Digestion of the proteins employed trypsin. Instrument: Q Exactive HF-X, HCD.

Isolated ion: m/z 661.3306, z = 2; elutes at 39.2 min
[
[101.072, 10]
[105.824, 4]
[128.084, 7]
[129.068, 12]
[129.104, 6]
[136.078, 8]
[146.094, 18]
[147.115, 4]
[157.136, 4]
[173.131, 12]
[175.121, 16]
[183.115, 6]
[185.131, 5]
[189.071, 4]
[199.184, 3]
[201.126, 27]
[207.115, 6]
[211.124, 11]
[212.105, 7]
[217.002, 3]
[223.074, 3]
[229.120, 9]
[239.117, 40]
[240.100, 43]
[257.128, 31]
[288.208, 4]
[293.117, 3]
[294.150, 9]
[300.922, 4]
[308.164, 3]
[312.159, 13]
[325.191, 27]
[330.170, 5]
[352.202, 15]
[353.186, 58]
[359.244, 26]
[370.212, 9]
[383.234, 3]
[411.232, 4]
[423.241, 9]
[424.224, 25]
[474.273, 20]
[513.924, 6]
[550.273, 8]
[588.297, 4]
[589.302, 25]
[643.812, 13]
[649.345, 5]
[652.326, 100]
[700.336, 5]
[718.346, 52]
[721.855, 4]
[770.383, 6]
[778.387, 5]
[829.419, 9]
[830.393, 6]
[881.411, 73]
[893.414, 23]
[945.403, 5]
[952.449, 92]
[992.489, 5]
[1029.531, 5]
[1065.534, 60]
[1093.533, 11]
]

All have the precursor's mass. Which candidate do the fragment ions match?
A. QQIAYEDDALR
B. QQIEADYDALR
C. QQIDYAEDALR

Answer A: QQIAYEDDALR. b and y ions with a match: 11 for A, 8 for B and 8 for C.

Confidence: 99%
Peak assignments: 175.121: y1; 288.208: y2; 359.244: y3; 474.273: y4; 589.302: y5; 718.346: y6; 881.411: y7; 952.449: y8; 1065.534: y9; 257.128: b2; 370.212: b3; 700.336: y6-H2O; 588.297: y10-H2O++; 239.117: b2-H2O; 240.100: b2-NH3; 352.202: b3-H2O; 353.186: b3-NH3; 423.241: b4-H2O; 424.224: b4-NH3; 945.403: b8-H2O; 101.072: a1; 652.326: parent-H2O++; 157.136: int. IA-CO; 185.131: int. IA; 293.117: int. YE; 136.078: imm. Y
Likely interfering peptide: EVTVDEVNAAM[Oxidation]K (2+), giving 147.115: y1; 229.120: b2; 294.150: y2; 330.170: b3; 550.273: y5; 649.345: y6; 778.387: y7; 893.414: y8; 992.489: y9; 1093.533: y10